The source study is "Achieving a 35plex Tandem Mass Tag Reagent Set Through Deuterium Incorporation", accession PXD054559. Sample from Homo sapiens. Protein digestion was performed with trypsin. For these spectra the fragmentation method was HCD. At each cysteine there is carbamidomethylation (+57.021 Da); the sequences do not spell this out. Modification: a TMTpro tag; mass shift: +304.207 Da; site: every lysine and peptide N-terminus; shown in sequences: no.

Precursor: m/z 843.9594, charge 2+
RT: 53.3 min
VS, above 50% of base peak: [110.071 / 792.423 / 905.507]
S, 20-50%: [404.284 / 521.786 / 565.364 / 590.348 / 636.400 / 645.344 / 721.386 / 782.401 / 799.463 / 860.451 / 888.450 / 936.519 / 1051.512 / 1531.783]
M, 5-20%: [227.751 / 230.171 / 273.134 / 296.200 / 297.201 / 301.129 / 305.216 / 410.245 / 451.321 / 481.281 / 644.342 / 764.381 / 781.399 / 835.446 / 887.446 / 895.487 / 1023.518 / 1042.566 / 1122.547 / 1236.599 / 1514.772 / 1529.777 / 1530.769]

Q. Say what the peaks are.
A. 451.32 y1+ +K; 565.36 y2+ +N; 636.40 y3+ +A; 799.46 y4+ +Y; 936.52 y5+ +H; 888.45 b5+; 1051.51 b6+ +Y; 1122.55 b7+ +A; 1236.60 b8+ +N; 1023.52 a6+; 835.45 p-NH3++; 110.07 imm(H); 305.22 intact tag

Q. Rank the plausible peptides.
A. {"DM[Oxidation]ALHYANK": "99%"}

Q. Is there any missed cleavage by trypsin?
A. The peptide contains none.

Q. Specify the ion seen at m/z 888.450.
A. At m/z 888.450: b5+, corresponding to the first 5 residues (DMALH), charge 1+.

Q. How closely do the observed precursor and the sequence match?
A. Theoretical m/z 843.9601; mass error -0.8 ppm.